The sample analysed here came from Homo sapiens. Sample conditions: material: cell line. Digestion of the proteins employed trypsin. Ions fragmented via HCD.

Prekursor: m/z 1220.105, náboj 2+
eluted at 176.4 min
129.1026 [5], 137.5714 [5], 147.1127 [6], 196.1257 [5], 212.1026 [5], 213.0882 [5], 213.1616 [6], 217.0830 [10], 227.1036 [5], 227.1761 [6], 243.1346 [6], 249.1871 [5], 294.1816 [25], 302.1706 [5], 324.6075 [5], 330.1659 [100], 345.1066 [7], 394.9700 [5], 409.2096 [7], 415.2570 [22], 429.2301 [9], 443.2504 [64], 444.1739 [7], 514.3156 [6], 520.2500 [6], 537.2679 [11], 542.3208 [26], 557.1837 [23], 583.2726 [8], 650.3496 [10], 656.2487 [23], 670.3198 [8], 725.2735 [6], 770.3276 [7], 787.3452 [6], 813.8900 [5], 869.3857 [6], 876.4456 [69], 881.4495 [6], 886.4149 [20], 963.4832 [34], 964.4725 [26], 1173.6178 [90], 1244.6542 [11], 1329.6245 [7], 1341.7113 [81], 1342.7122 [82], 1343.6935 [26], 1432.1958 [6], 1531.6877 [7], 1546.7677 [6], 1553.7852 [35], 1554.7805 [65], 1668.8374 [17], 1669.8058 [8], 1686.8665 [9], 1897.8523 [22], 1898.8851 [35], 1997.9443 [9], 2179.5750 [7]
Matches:
- TDLLVNDN[Deamidated]PDPAPLSPELQDFK (confidence 85%)
- TDLLVN[Deamidated]DNPDPAPLSPELQDFK (confidence 10%)
Modified residues: deamidation on N8
Elemental formula: C108H167N25O39
Calculated mass: 2438.1853 Da
Explained intensity: 72%
Bonds covered: 15 of 21
Organism: Homo sapiens
Stretches of unproven order: T1-D2, N6-N8, P9-D10, P13-L14, P16-E17
Assignments (first sequence):
* 129.1026 = y1-H2O
* 147.1127 = y1
* 213.0882 = int. N[Deamidated]P
* 213.1616 = int. LV
* 217.0830 = b2
* 227.1036 = int. PE
* 227.1761 = int. LL
* 243.1346 = int. EL
* 294.1816 = y2
* 302.1706 = a3
* 330.1659 = b3
* 345.1066 = int. NDN[Deamidated]
* 409.2096 = y3
* 415.2570 = a4
* 443.2504 = b4
* 444.1739 = int. VNDN[Deamidated]
* 537.2679 = y4
* 542.3208 = b5
* 583.2726 = int. PELQD
* 650.3496 = y5
* 869.3857 = b8-NH3
* 876.4456 = y7
* 886.4149 = b8
* 963.4832 = y8
* 1173.6178 = y10
* 1244.6542 = y11
* 1341.7113 = y12
* 1342.7122 = y12 isotope
* 1553.7852 = y14
* 1554.7805 = y14 isotope